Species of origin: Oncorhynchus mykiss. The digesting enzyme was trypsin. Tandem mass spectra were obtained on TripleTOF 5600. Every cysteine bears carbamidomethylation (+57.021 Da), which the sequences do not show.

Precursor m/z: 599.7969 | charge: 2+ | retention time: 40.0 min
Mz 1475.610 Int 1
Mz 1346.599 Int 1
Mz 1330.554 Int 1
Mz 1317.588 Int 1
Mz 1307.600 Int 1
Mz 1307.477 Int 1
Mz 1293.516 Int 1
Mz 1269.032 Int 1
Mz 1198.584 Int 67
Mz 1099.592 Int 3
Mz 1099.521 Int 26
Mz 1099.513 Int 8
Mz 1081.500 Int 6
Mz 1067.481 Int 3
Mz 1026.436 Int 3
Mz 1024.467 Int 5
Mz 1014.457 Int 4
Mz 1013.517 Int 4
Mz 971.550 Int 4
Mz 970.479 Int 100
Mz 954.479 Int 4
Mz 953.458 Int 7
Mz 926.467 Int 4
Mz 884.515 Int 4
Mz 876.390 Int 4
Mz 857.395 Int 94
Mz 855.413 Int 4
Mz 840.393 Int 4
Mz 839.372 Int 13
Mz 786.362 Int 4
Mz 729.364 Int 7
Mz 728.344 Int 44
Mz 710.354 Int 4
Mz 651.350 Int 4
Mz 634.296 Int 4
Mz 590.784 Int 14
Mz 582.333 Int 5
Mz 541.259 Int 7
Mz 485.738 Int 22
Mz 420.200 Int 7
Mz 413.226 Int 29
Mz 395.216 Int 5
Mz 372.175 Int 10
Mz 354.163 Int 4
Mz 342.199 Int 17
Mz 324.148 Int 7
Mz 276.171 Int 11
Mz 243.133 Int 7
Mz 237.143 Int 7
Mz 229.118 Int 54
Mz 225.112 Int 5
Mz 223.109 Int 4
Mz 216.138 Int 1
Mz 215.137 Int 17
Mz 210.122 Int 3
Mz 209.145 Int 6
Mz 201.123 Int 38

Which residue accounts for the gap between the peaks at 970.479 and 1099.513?
The interval measures 129.034 and matches glutamate (E), residue mass 129.043.

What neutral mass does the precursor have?
1197.579 Da, calculated as (m/z − 1.00728) × 2.

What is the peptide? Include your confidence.
* VELEEWHTR	99%

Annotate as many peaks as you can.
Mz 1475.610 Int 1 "none"
Mz 1346.599 Int 1 "none"
Mz 1330.554 Int 1 "none"
Mz 1317.588 Int 1 "none"
Mz 1307.600 Int 1 "none"
Mz 1307.477 Int 1 "none"
Mz 1293.516 Int 1 "none"
Mz 1269.032 Int 1 "none"
Mz 1198.584 Int 67 "p"
Mz 1099.592 Int 3 "none"
Mz 1099.521 Int 26 "none"
Mz 1099.513 Int 8 "y8"
Mz 1081.500 Int 6 "y8-H2O"
Mz 1067.481 Int 3 "none"
Mz 1026.436 Int 3 "none"
Mz 1024.467 Int 5 "b8"
Mz 1014.457 Int 4 "none"
Mz 1013.517 Int 4 "none"
Mz 971.550 Int 4 "none"
Mz 970.479 Int 100 "y7"
Mz 954.479 Int 4 "none"
Mz 953.458 Int 7 "y7-NH3"
Mz 926.467 Int 4 "none"
Mz 884.515 Int 4 "none"
Mz 876.390 Int 4 "none"
Mz 857.395 Int 94 "y6"
Mz 855.413 Int 4 "none"
Mz 840.393 Int 4 "none"
Mz 839.372 Int 13 "y6-H2O"
Mz 786.362 Int 4 "b6"
Mz 729.364 Int 7 "none"
Mz 728.344 Int 44 "y5"
Mz 710.354 Int 4 "none"
Mz 651.350 Int 4 "none"
Mz 634.296 Int 4 "none"
Mz 590.784 Int 14 "p-H2O++"
Mz 582.333 Int 5 "none"
Mz 541.259 Int 7 "y8-H2O++"
Mz 485.738 Int 22 "y7++"
Mz 420.200 Int 7 "y6-H2O++"
Mz 413.226 Int 29 "y3"
Mz 395.216 Int 5 "y3-H2O"
Mz 372.175 Int 10 "ELE internal"
Mz 354.163 Int 4 "ELE-H2O internal"
Mz 342.199 Int 17 "b3"
Mz 324.148 Int 7 "none"
Mz 276.171 Int 11 "y2"
Mz 243.133 Int 7 "EL internal"
Mz 237.143 Int 7 "none"
Mz 229.118 Int 54 "b2"
Mz 225.112 Int 5 "none"
Mz 223.109 Int 4 "none"
Mz 216.138 Int 1 "none"
Mz 215.137 Int 17 "EL-CO internal"
Mz 210.122 Int 3 "none"
Mz 209.145 Int 6 "none"
Mz 201.123 Int 38 "a2"

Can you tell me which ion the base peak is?
m/z 970.479 is due to y7, that is, the last 7 residues (LEEWHTR), charge 1+.

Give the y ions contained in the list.
y2, y3, y5, y6, y7 and y8.

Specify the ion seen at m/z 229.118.
m/z 229.118, ion b2, the first 2 residues (VE), charge 1+.